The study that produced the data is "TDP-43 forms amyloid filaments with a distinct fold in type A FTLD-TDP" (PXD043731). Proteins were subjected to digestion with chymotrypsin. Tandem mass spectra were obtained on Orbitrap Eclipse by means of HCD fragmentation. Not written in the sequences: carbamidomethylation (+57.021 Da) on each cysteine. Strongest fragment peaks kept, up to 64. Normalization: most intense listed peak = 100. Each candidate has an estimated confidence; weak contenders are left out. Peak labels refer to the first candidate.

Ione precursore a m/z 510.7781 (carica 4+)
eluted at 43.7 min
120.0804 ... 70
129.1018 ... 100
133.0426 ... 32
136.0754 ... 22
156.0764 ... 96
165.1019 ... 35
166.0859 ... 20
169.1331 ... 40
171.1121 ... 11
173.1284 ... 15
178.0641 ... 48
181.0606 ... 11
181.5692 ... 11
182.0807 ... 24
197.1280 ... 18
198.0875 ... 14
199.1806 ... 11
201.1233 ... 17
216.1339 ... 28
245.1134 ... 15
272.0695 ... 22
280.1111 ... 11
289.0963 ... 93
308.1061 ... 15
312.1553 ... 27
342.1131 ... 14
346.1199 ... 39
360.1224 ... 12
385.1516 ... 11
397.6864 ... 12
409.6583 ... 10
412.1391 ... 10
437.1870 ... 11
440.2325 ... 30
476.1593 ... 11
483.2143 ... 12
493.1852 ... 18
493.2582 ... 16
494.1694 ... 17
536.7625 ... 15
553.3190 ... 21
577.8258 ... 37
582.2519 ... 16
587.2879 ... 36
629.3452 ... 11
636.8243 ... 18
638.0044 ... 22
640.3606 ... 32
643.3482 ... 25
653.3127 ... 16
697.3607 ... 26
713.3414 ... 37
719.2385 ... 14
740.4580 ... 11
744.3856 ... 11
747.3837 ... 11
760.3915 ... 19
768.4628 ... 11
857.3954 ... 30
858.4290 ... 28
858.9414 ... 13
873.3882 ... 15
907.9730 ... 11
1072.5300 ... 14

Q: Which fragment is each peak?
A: 156.0764 -> y1 +H; 440.2325 -> y4 +GNI; 553.3190 -> y5 +L; 697.3607 -> y7 +GS; 857.3954 -> y8 +C; 1072.5300 -> y10 +SK; 536.7625 -> y10++; 587.2879 -> y11++ +T; 636.8243 -> y12++ +V; 858.4290 -> y16++; 907.9730 -> y17++ +V; 638.0044 -> y18+++ +P; 640.3606 -> b6; 768.4628 -> b7 +K; 744.3856 -> b14++; 312.1553 -> y6-NH3++; 133.0426 -> immonium C(cam)

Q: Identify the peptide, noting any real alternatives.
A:
1. KPVDLSKVTSKCGSLGNIH - secure

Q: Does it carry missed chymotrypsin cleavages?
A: 2 (after L5 and L15).

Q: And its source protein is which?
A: Microtubule-associated protein tau (MAPT, P10636), residues 628 to 646.

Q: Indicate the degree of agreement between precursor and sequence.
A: Computed m/z 510.7781, giving 0.0 ppm error.

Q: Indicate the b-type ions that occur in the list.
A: b6, b7 and b14.